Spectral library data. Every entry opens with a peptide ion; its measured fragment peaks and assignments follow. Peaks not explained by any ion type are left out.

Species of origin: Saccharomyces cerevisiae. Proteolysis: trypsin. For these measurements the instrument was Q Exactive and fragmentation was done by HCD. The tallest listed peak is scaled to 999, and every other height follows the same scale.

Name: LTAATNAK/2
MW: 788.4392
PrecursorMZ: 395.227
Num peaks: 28
74.061 54 immonium T
84.082 26 immonium K-17
86.097 999 immonium L/I
87.056 25 immonium N
115.087 15 int(AA-28)
129.103 38 y1-18
143.082 16 int(AA)
145.097 45 int(TA-28)
147.113 24 y1
155.081 15 int(TA-18)
173.092 26 int(TA)
187.144 442 a2
197.129 114 b2-18
215.139 240 b2
216.099 17 int(TN)
218.151 50 y2
244.131 14 y5-17^2
268.165 36 b3-18
287.135 24 int(ATN)
315.165 29 y3-17
332.192 59 y3
358.172 31 int(AATN)
433.241 109 y4
486.268 18 y5-18
504.279 160 y5
557.307 17 y6-18
575.316 526 y6
676.362 178 y7
How sure: secure

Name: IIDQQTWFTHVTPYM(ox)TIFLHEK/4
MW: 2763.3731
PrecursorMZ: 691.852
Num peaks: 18
199.181 999 a2
227.175 228 b2
342.203 117 b3
372.152 152 int(DQQ)
413.214 178 y3
526.300 106 y4
647.830 187 y10^2
648.329 245 y10^2 13C
673.368 450 y5
786.453 113 y6
887.500 255 y7
1034.527 107 y8
1084.050 144 y17^2
1139.553 142 y18-17^2
1230.656 112 y10-64
1294.648 227 y10
1295.653 228 y10 13C
1395.707 145 y11
How sure: secure